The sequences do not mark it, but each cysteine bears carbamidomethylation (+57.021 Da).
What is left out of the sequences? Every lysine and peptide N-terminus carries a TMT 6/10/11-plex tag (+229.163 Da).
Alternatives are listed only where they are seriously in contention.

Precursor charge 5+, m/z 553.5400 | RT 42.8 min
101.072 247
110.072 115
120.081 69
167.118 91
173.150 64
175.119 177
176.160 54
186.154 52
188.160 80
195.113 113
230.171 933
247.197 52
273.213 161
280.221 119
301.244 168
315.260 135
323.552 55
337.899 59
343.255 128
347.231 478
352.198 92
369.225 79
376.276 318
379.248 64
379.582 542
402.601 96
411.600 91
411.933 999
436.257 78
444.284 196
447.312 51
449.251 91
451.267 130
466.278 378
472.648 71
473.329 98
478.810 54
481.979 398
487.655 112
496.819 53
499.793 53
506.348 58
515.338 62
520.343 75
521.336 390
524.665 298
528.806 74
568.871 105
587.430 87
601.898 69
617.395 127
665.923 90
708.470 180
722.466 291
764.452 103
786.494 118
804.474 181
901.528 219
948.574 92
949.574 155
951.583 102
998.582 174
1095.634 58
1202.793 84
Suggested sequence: RKPQAPPPLQPPPPPLQPPPR
ID confidence: 99%
Close rivals: none
PTMs: only the fixed ones
Elemental formula: C124[13C]8H213N33[15N]2O29
Theoretical neutral mass: 2762.6478 Da
Intensity explained: 65%
From protein: Junctional sarcoplasmic reticulum protein 1 (Jsrp1, Q3MI48)
Residues: 95-115
Taxon: Mus musculus
Measured neutral mass: 2762.664 Da
Peaks accounted for: imm(Q) 101.072 | int. PP-CO 167.118 | y1 175.119 | int. PP 195.113 | cleaved tag 230.171 | b4³⁺ 323.552 | b5³⁺ 347.231 | y3-NH3 352.198 | y3 369.225 | b6³⁺ 379.582 | b7³⁺ 411.933 | int. PPLQ 436.257 | b8³⁺ 444.284 | y4-NH3 449.251 | y8²⁺ 451.267 | y4 466.278 | b9³⁺ 481.979 | y9²⁺ 499.793 | b5²⁺ 520.343 | b10³⁺ 524.665 | b6²⁺ 568.871 | b7²⁺ 617.395 | b8²⁺ 665.923 | b9²⁺ 722.466 | b10²⁺ 786.494 | y7 804.474 | y8 901.528 | y9 998.582 | y10 1095.634

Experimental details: The sample analysed here came from Mus musculus. Conditions of this sample: material: skeletal muscle. Enzyme: trypsin. The instrument was Q Exactive HF.